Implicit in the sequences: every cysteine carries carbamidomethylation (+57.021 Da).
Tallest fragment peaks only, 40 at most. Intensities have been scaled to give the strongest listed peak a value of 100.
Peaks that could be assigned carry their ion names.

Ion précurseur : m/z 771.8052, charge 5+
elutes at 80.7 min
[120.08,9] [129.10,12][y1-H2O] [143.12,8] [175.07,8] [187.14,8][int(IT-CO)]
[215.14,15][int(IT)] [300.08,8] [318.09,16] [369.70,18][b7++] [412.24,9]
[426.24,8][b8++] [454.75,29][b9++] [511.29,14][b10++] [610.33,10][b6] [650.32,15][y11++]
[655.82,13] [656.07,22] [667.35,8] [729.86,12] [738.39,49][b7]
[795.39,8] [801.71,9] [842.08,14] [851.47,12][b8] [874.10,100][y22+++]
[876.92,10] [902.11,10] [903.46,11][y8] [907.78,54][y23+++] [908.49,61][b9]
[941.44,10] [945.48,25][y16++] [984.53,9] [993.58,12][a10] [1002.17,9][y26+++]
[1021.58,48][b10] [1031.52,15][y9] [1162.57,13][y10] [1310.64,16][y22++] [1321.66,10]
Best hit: AGVRPEQIGIITPYEGQRSYLVQHMQYQGSLHAK (90%)
PTMs: none
Chemical formula: C171H268N50O50S
Mass error: +5.4 ppm
Matched intensity: 74%
Bonds covered: 12 of 33
Protein's organism: Trichoplusia ni
Measured neutral mass: 3853.990 Da
Order taken from the database: A1-E6, P13-R18, S19-Q23, Y27-K34

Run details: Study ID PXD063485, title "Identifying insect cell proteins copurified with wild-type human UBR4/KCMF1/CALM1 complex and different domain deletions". Taxonomy: Trichoplusia ni. Conditions of this sample: strain: High Five cells; material: purified recombinant human UBR4/KCMF1/CALM1 complex with copurified insect proteins; extract: HisTrap affinity and size-exclusion purification. Proteolysis: trypsin. Instrument: Orbitrap Exploris 480; fragmentation: HCD.